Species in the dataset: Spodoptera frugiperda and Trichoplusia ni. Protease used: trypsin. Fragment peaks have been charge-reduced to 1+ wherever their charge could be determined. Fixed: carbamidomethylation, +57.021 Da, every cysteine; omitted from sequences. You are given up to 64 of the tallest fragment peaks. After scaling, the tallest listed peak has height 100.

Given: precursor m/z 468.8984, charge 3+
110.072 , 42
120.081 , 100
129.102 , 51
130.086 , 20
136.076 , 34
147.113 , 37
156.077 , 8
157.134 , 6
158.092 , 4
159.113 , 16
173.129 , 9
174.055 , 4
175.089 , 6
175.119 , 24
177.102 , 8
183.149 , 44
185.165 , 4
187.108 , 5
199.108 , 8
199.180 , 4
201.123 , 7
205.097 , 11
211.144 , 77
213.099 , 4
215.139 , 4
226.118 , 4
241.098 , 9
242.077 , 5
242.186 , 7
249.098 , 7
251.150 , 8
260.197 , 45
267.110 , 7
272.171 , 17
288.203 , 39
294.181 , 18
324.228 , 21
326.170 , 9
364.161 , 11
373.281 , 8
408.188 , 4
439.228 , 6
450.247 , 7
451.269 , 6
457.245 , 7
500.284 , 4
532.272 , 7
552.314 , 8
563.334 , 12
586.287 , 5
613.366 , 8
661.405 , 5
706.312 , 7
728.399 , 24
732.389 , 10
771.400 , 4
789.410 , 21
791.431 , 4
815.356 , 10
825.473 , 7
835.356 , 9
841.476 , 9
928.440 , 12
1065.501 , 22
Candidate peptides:
1) LPEHLNDEYFK (very high)
Monoisotopic mass: 1403.6721 Da
Precursor mass error: +0.9 ppm
Explained intensity: 53%
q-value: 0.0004
Protein's organism: Spodoptera frugiperda
Residues whose order the peaks leave open: L1-P2, N6-D7
Matched peaks:
110.072 , 42 [Imm-H]
120.081 , 100 [Imm-F]
129.102 , 51 [y1-H2O]
130.086 , 20 [y1-NH3]
136.076 , 34 [Imm-Y]
147.113 , 37 [y1]
156.077 , 8 [unknown]
157.134 , 6 [unknown]
158.092 , 4 [unknown]
159.113 , 16 [unknown]
173.129 , 9 [unknown]
174.055 , 4 [unknown]
175.089 , 6 [unknown]
175.119 , 24 [unknown]
177.102 , 8 [unknown]
183.149 , 44 [a2]
185.165 , 4 [unknown]
187.108 , 5 [unknown]
199.108 , 8 [unknown]
199.180 , 4 [unknown]
201.123 , 7 [unknown]
205.097 , 11 [unknown]
211.144 , 77 [b2]
213.099 , 4 [unknown]
215.139 , 4 [unknown]
226.118 , 4 [unknown]
241.098 , 9 [unknown]
242.077 , 5 [unknown]
242.186 , 7 [unknown]
249.098 , 7 [int(EH-H2O)]
251.150 , 8 [int(HL)]
260.197 , 45 [unknown]
267.110 , 7 [int(EH)]
272.171 , 17 [unknown]
288.203 , 39 [unknown]
294.181 , 18 [y2]
324.228 , 21 [unknown]
326.170 , 9 [unknown]
364.161 , 11 [int(PEH)]
373.281 , 8 [unknown]
408.188 , 4 [unknown]
439.228 , 6 [unknown]
450.247 , 7 [unknown]
451.269 , 6 [unknown]
457.245 , 7 [y3]
500.284 , 4 [unknown]
532.272 , 7 [unknown]
552.314 , 8 [unknown]
563.334 , 12 [unknown]
586.287 , 5 [y4]
613.366 , 8 [unknown]
661.405 , 5 [unknown]
706.312 , 7 [int(PEHLND)]
728.399 , 24 [unknown]
732.389 , 10 [unknown]
771.400 , 4 [unknown]
789.410 , 21 [unknown]
791.431 , 4 [unknown]
815.356 , 10 [y6]
825.473 , 7 [unknown]
835.356 , 9 [unknown]
841.476 , 9 [unknown]
928.440 , 12 [y7]
1065.501 , 22 [y8]